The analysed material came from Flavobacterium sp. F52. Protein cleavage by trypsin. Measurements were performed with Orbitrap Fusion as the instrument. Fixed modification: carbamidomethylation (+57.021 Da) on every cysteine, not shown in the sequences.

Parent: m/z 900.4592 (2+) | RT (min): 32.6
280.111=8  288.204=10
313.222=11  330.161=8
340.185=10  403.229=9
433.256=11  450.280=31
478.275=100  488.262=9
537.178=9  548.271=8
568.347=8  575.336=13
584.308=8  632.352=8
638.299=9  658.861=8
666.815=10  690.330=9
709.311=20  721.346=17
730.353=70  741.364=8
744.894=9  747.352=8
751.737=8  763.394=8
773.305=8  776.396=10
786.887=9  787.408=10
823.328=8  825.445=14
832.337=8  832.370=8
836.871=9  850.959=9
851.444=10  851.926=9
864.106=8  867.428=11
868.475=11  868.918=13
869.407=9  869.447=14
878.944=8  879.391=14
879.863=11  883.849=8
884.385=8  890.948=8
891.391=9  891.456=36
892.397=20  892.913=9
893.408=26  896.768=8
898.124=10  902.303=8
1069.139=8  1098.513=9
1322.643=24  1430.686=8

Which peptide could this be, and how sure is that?
1. VGAIHPGMVATEFSEVR, probability 99%

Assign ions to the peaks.
403.229 y3, 450.280 a5, 478.275 b5, 575.336 b6, 632.352 b7, 721.346 y13-H2O++, 730.353 y13++, 763.394 b8, 786.887 y14++, 867.428 y7, 891.456 precursor-H2O++, 1322.643 y12

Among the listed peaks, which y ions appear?
y3, y7, y12, y13 and y14.

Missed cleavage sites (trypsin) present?
None.

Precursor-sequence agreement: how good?
Theoretical m/z 900.4591; mass error +0.1 ppm.

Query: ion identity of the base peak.
m/z 478.275 is assigned as b5, that is, the first 5 residues (VGAIH), charge 1+.